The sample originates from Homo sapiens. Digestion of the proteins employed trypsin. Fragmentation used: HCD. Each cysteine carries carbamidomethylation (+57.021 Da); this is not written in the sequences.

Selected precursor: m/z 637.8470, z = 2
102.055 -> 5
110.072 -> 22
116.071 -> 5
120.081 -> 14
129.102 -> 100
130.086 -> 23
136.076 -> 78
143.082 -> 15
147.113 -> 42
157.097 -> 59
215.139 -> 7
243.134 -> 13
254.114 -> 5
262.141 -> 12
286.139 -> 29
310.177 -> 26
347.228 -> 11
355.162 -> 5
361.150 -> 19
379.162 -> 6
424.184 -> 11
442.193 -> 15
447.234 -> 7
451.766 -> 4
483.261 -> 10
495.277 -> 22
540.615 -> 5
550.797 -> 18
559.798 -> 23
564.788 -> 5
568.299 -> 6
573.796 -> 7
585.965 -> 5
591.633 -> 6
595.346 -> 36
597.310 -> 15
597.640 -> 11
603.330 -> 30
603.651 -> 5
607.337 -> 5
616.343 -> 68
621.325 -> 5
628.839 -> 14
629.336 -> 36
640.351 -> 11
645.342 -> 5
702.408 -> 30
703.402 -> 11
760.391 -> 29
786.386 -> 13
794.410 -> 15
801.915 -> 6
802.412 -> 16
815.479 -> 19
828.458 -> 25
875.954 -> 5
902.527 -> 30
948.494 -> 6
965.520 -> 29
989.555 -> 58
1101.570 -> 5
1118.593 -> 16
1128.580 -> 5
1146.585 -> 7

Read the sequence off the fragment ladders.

The neutral mass calculated from the precursor m/z 637.8470 and charge 2+ is 1273.679 Da.

In the y series, reading runs from the C-terminus and begins at water plus a proton (19.018):
y1 147.113: +128.095 = K
y2 310.177: +163.064 = Y
y3 447.234: +137.057 = H
y4 603.330: +156.096 = R
y5 702.408: +99.078 = V
y6 815.479: +113.071 = L/I
y7 902.527: +87.048 = S
y8 989.555: +87.028 = S
y9 1118.593: +129.038 = E
Gap from the last y ion to MH+: 156.09 = possibly R, or G + V (order not shown)

b series from the N-terminal end, starting value H+ (1.007):
b 157.097: +156.090 = possibly R, or G + V (order not shown)
b 286.139: +129.042 = E
b 828.458: +542.319 = an unresolved gap
b 965.520: +137.062 = H
b 1128.580: +163.060 = Y
Step from the final b ion to the whole peptide (MH+ - H2O): 128.10 = K

Result: [gap 156.090]ESSLVRHYK, incomplete where a mass is shown. Mass does not tell L from I, so L stands for either.

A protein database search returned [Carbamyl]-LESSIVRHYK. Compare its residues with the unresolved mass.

[Carbamyl]-L weighs 156.090, for the gap of 156.090.
The whole peptide comes to 1273.678 Da, against 1273.679 measured.

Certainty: near certain
Fragment assignments:
mz,ion
129.102,a(1)
136.076,imm(Y)
157.097,b(1)
989.555,y(8)
147.113,y(1)
629.336,precursor-NH3(2+)
603.330,y(4)
902.527,y(7)
702.408,y(5)
286.139,b(2)
965.520,b(8)
310.177,y(2)
828.458,b(7)
130.086,y(1)-NH3
559.798,y(9)(2+)
495.277,y(8)(2+)
110.072,imm(H)
815.479,y(6)
550.797,y(9)-H2O(2+)
1118.593,y(9)
442.193,b(4)-H2O
628.839,precursor-H2O(2+)
483.261,b(8)(2+)
447.234,y(3)
948.494,b(8)-NH3
1101.570,y(9)-NH3
102.055,imm(E)
1128.580,b(9)
355.162,b(3)-H2O
564.788,b(9)(2+)
451.766,y(7)(2+)